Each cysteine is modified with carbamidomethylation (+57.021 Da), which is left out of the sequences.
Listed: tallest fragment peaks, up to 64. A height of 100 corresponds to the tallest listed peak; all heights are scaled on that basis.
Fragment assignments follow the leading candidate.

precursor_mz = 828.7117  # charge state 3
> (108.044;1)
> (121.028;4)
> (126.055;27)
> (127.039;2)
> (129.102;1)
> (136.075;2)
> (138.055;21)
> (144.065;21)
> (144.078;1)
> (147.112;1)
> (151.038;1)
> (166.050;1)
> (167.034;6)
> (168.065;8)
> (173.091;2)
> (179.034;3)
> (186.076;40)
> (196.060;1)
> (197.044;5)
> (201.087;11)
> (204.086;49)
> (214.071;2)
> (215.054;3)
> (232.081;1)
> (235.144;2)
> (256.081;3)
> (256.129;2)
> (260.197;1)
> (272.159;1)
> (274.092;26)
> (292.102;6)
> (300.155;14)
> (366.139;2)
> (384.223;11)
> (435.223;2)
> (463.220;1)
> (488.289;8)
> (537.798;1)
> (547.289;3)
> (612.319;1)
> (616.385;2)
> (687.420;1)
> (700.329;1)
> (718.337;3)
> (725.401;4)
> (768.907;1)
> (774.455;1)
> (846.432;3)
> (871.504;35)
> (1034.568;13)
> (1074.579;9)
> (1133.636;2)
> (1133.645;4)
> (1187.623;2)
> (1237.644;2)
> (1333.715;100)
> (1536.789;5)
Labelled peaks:
mz,ion
147.112,y1
260.197,y2
488.289,y4
616.385,y5
687.420,y6
774.455,y7
871.504,y8
1034.568,y9
1133.636,y10
201.087,b2
300.155,b3
463.220,b4
718.337,b7
846.432,b8
129.102,y1-H2O
700.329,b7-H2O
173.091,a2
272.159,a3
435.223,a4
138.055,HexNAc fragment oxonium
144.065,HexNAc fragment oxonium
168.065,HexNAc-2H2O oxonium
186.076,HexNAc-H2O oxonium
204.086,HexNAc oxonium
274.092,NeuAc-H2O oxonium
292.102,NeuAc oxonium
366.139,HexHexNAc oxonium
768.907,Y1++
1333.715,Y0
1536.789,Y1
256.129,int(PSA)
384.223,int(PSAK)
612.319,int(PSAKPM)
136.075,Imm-Y
Best hit: AEVYPS(O-HexNAc2Hex1NeuAc2)AKPMIK
Confidence: fairly high, 90%
Modified residues: O-linked sugar of composition HexNAc2Hex1NeuAc2 on S6 | Chemical formula: C105H170N18O48S | Precursor mass error: -0.1 ppm | Matched intensity: 82% | Neutral mass: 2483.113 Da | Stretches of unproven order: A1-E2, P9-M10

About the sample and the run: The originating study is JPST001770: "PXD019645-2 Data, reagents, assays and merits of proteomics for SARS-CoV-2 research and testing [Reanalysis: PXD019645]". enzyme=trypsin. MS used: Orbitrap Fusion Lumos.